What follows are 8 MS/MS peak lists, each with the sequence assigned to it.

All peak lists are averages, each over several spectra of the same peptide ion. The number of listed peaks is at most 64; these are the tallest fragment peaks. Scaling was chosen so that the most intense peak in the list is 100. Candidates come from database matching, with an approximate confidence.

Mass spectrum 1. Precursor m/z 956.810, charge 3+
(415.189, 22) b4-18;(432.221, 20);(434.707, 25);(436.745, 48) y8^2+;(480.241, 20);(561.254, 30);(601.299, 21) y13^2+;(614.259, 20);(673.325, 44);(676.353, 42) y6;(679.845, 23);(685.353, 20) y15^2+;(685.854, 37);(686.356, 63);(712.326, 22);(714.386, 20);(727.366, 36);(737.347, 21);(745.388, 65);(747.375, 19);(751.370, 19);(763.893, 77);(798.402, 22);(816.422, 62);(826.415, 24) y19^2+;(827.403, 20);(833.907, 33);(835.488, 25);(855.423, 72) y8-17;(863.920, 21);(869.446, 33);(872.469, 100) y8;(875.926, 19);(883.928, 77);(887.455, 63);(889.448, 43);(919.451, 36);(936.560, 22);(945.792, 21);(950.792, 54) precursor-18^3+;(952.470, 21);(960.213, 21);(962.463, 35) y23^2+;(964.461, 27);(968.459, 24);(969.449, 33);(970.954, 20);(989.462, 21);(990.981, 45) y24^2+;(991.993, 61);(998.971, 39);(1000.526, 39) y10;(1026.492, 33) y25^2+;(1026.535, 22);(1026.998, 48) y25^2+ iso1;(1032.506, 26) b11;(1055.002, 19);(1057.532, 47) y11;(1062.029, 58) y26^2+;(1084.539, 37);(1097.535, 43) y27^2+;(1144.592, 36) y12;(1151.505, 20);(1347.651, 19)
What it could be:
1. MTVTQ[Deamidated]LAAAGSAGGPAGGPAGSGGAPVSDVSLR - 0.90
PTMs: deamidation on Q5
Stretches of unproven order: M1-L6, A12-G14, P15-G18, P19-A20, G24-A25, P26-V27, S28-R33

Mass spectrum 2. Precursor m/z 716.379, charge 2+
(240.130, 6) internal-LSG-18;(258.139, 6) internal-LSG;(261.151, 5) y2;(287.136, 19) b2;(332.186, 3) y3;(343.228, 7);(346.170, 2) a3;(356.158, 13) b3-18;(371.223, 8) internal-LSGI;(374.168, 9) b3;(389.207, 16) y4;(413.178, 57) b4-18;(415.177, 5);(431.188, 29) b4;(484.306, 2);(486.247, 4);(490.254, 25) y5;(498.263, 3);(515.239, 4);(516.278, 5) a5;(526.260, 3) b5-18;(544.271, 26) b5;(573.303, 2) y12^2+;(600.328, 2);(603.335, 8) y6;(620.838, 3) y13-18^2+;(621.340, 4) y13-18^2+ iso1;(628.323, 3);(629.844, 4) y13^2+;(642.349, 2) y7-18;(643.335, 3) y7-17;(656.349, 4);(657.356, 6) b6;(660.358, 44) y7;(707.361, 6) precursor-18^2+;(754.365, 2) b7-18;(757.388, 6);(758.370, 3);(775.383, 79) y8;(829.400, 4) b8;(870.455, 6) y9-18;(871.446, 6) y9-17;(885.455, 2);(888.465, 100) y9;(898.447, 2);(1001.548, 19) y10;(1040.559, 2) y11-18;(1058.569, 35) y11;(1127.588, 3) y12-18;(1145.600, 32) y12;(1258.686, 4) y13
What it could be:
1. [Acetyl]-MLSGIIDGLTGANK - 0.99
PTMs: acetylation on the N-terminus
Stretches of unproven order: N13-K14

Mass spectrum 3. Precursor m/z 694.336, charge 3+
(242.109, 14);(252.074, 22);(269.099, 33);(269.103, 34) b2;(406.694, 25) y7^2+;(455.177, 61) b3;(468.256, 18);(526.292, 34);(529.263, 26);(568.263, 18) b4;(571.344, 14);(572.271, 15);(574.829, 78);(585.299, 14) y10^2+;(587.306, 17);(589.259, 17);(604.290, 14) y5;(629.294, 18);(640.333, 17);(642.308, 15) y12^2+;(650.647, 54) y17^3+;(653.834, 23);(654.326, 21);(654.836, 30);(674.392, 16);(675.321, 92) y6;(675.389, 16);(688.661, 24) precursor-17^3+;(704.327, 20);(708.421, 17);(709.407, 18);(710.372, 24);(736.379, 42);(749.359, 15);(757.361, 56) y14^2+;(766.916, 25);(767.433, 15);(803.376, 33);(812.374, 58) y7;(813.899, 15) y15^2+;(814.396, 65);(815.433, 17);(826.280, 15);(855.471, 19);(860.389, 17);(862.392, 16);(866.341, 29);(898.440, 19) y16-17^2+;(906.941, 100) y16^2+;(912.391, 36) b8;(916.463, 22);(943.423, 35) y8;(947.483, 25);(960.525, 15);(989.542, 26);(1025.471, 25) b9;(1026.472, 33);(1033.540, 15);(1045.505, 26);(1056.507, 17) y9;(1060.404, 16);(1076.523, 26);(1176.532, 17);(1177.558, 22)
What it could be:
1. MHWLETGGLLMHAEAQEK - 0.99
PTMs: none
Stretches of unproven order: E5-T6, E14-K18

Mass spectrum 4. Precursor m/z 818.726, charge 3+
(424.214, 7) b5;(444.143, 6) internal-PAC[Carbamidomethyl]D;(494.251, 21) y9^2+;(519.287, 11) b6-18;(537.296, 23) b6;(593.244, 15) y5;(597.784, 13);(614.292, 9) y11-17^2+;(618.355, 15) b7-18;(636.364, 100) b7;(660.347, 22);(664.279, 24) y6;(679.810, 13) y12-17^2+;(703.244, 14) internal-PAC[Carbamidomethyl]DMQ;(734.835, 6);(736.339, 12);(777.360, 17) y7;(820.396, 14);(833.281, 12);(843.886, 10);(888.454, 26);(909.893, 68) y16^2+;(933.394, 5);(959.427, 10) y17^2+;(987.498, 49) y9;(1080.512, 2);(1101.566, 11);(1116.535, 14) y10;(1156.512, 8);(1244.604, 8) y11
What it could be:
1. PSAPALVPAC[Carbamidomethyl]DMQEPLLAESSDR - 0.90
PTMs: carbamidomethylation on C10
Stretches of unproven order: P1-A5, P8-M12, P15-L16, E19-R23

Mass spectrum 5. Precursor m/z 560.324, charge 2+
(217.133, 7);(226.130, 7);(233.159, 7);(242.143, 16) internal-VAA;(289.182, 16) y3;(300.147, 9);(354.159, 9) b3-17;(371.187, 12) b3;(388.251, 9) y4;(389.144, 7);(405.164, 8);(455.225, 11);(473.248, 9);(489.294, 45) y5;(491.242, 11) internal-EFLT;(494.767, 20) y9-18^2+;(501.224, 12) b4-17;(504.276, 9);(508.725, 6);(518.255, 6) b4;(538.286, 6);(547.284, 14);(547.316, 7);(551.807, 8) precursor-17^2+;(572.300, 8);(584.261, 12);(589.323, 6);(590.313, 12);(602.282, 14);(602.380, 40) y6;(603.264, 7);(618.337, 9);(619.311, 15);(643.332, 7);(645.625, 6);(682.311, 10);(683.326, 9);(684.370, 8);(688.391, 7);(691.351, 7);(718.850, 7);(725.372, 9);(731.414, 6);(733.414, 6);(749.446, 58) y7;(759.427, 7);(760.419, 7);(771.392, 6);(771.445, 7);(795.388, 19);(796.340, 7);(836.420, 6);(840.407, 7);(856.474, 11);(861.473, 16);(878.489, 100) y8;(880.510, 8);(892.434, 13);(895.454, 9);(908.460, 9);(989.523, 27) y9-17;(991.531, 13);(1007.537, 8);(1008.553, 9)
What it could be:
1. LQEFLTVAAK - 0.99
PTMs: none
Stretches of unproven order: L1-Q2, A8-K10

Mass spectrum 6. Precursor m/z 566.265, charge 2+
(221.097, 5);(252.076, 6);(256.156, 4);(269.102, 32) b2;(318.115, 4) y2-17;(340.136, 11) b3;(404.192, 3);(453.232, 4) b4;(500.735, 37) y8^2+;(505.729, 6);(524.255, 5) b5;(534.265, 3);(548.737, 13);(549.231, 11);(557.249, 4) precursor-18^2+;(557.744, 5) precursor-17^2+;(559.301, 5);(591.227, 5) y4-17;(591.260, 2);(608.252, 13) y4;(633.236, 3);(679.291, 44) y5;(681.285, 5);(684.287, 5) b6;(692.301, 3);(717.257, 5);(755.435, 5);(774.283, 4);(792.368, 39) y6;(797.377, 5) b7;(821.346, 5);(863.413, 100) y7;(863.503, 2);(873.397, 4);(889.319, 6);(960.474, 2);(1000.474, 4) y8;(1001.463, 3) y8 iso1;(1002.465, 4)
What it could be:
1. MHALAC[Carbamidomethyl]IC[Carbamidomethyl]R - 0.99
PTMs: carbamidomethylation on C6 and carbamidomethylation on C8
Stretches of unproven order: C8-R9

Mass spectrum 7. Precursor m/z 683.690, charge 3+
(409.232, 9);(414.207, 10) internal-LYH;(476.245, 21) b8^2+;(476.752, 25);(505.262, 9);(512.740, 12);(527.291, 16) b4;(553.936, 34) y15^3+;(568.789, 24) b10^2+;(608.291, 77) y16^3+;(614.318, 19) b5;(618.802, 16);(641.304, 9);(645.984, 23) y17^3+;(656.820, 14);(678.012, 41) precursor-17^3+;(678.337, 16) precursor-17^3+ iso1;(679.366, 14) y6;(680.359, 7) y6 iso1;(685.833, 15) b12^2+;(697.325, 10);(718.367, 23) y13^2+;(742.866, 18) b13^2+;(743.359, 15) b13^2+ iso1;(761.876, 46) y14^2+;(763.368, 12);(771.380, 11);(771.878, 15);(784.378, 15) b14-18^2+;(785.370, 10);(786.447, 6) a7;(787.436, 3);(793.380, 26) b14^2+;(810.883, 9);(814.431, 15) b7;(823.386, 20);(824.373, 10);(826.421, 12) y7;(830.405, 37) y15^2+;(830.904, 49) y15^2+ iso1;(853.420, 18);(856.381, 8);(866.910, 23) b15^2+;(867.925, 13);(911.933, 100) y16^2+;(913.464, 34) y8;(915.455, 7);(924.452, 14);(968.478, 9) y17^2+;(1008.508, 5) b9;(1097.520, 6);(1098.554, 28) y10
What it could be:
1. LLYHSSLHGQSFNTFLGK - 0.99
PTMs: none
Stretches of unproven order: S6-L7, L16-K18

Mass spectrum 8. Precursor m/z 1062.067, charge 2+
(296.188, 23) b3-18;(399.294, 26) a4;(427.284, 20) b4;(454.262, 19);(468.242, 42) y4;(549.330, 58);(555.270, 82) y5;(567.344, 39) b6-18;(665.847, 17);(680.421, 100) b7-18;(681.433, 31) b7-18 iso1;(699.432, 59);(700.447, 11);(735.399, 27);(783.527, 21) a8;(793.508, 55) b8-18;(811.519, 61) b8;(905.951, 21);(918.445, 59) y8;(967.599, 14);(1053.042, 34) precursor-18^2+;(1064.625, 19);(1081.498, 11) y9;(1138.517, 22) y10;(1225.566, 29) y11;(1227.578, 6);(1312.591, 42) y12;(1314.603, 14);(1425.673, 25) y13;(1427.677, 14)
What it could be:
1. LSLLGTILSSGYSLYSTYGK - 0.90
PTMs: none
Stretches of unproven order: L1-L4, G5-I7, S13-Y15, T17-K20

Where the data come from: The sample analysed here came from Zea mays. Precursor fragmentation: CID.